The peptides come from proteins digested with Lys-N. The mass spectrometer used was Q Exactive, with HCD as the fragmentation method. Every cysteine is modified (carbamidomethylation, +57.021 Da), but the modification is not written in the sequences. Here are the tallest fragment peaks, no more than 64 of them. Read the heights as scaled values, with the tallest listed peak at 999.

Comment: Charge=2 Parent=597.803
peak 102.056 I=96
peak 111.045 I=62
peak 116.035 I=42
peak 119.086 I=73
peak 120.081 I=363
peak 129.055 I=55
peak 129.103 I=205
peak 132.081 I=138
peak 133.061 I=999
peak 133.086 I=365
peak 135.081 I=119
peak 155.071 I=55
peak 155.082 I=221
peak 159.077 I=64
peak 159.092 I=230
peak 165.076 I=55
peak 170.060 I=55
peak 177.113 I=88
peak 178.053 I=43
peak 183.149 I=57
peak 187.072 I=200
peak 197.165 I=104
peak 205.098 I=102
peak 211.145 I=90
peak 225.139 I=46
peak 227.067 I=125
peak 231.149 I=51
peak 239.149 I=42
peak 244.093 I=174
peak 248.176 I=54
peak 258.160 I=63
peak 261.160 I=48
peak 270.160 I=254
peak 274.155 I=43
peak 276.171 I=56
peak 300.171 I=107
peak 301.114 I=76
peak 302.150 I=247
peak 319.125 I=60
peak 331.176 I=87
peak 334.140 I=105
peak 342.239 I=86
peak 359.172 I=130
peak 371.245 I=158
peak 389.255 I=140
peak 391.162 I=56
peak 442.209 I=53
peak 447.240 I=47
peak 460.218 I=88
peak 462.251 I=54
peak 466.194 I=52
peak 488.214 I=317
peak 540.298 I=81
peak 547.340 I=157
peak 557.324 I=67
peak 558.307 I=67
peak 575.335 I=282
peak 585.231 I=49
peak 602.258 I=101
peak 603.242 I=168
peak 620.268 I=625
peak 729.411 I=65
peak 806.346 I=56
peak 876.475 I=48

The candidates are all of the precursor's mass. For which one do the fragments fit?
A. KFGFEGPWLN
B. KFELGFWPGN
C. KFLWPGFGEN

Answer C: KFLWPGFGEN. b and y ion matches: 2 for A, 2 for B and 10 for C.

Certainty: almost certain
Marked peaks:
133.06	y1
620.27	y6
120.08	immonium F
488.21	PGFGE internal
575.34	b4
302.15	PGF internal
159.09	immonium W
155.08	PG internal
187.07	GE internal
244.09	y2-H2O
603.24	y6-NH3
371.25	b3-H2O
547.34	a4
389.26	b3
359.17	PGFG internal
300.17	LW internal
334.14	FGE internal
205.10	GF internal
602.26	y6-H2O
102.06	immonium E
301.11	y3-H2O
558.31	b4-NH3
557.32	b4-H2O
729.41	b6
159.08	GE-CO internal
258.16	b2-H2O
319.13	y3
391.16	GFGE internal
276.17	b2
806.35	y7
248.18	a2
466.19	y4
261.16	FL internal
876.48	b7
447.24	FLW internal
116.04	y1-NH3